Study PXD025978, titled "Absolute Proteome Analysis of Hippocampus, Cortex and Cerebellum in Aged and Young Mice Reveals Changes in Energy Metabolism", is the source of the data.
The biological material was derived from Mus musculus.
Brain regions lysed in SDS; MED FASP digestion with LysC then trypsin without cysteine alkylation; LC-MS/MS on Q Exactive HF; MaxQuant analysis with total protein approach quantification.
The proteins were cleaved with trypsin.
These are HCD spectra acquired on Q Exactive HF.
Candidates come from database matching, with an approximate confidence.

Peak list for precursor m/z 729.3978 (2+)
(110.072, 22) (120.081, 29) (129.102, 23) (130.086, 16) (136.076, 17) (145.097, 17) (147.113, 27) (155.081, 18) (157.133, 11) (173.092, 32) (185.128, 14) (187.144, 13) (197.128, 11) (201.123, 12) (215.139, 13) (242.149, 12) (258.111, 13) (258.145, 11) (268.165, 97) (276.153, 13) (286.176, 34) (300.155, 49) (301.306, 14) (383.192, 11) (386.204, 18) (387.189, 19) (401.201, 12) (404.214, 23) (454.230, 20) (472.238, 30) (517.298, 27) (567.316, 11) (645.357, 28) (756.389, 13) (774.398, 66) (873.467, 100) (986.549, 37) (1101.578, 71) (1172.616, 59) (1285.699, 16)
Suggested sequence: ATLADIVEQLQEK
Posterior probability: 99%
Matched intensity: 89%
From protein: Spectrin beta chain (Sptbn4, Q8VIE5)
Residues: 2317-2329
Taxon: Mus musculus
Measured neutral mass: 1456.781 Da
Stretches of unproven order: A1-T2
Assigned peaks: y(1) (147.113), y(2) (276.153), y(3) (404.214), y(4) (517.298), y(5) (645.357), y(6) (774.398), y(7) (873.467), y(8) (986.549), y(9) (1101.578), y(10) (1172.616), y(11) (1285.699), b(2) (173.092), b(3) (286.176), b(5) (472.238), y(1)-H2O (129.102), y(1)-NH3 (130.086), y(2)-H2O (258.145), y(3)-H2O (386.204), y(3)-NH3 (387.189), y(6)-H2O (756.389), b(2)-H2O (155.081), b(3)-H2O (268.165), b(5)-H2O (454.230), b(6)-H2O (567.316), a(2) (145.097), int LA-CO (157.133), int LA (185.128), int TL-CO (187.144), int TL-H2O (197.128), int TL (215.139), int QL (242.149), int LAD (300.155), int TLAD (401.201)